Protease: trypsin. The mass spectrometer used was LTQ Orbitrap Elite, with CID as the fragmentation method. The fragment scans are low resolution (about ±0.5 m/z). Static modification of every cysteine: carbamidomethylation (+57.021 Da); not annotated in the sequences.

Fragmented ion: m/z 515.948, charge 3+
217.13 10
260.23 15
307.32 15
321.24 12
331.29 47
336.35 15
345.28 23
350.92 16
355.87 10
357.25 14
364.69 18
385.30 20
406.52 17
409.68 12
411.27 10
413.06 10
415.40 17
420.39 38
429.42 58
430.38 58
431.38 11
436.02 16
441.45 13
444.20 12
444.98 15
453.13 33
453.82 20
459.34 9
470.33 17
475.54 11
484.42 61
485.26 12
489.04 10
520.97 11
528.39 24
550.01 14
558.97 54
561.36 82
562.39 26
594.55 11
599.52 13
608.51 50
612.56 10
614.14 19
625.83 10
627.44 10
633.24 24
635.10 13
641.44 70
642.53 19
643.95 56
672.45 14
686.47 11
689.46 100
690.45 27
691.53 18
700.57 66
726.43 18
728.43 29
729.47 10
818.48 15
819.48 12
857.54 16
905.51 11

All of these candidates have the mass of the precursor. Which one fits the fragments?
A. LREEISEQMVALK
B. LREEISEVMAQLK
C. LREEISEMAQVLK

The answer is LREEISEQMVALK, option A. How many b and y ions does each candidate match? 21 for A, 17 for B and 17 for C.

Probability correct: 99%
Explained peaks:
260.23,y2
331.29,y3
430.38,y4
561.36,y5
689.46,y6
345.28,y6^2+
818.48,y7
409.68,y7^2+
905.51,y8
453.13,y8^2+
528.39,b4
641.44,b5
321.24,b5^2+
728.43,b6
364.69,b6^2+
857.54,b7
429.42,b7^2+
558.97,b9^2+
608.51,b10^2+
643.95,b11^2+
700.57,b12^2+
420.39,b7-H2O^2+
484.42,b8-H2O^2+
550.01,b9-H2O^2+
599.52,b10-H2O^2+
431.38,y4 isotope
562.39,y5 isotope
642.53,b5 isotope
690.45,y6 isotope
729.47,b6 isotope